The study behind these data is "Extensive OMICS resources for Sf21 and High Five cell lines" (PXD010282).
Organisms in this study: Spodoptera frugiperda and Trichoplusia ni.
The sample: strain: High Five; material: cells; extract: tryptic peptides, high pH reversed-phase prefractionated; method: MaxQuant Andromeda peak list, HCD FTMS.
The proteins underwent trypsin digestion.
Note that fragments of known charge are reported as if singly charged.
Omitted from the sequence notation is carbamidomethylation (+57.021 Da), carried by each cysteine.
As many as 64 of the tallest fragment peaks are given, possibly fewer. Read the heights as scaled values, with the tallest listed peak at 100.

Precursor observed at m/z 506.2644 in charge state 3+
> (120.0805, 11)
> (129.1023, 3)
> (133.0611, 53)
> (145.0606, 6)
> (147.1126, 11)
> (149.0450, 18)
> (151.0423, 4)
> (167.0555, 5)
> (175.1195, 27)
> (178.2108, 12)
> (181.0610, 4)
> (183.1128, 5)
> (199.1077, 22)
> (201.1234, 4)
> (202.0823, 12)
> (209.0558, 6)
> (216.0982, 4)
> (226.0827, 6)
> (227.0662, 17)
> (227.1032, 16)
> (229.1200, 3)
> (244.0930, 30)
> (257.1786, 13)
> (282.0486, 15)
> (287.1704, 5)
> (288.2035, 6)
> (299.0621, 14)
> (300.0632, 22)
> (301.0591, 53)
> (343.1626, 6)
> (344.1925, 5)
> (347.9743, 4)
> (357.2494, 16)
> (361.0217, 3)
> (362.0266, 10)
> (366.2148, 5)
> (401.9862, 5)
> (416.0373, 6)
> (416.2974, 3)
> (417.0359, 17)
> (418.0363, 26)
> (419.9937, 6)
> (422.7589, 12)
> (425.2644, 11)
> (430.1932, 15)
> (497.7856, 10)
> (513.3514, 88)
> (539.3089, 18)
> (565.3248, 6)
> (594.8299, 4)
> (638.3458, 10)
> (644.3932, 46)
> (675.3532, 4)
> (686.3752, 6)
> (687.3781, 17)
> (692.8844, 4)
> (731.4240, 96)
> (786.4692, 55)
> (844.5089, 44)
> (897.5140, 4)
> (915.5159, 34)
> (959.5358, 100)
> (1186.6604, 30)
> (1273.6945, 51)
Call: DQSGGLDLSMPLKR - near certain
Calculated monoisotopic mass: 1515.7715 Da; Error: -0.1 ppm; Explained intensity: 52%; Bonds covered: 10 of 13
Marked peaks: int(SG) 145.0606 | y1 175.1195 | int(LS-H2O) 183.1128 | int(LS) 201.1234 | int(SGG) 202.0823 | a2 216.0982 | b2-H2O 226.0827 | b2-NH3 227.0662 | int(LD) 229.1200 | b2 244.0930 | y4++ 257.1786 | int(GGLD) 343.1626 | y6++ 366.2148 | y3 416.2974 | y7++ 422.7589 | y4 513.3514 | y10++ 565.3248 | y5 644.3932 | y6 731.4240 | y7 844.5089 | y8 959.5358 | y11 1186.6604 | y12 1273.6945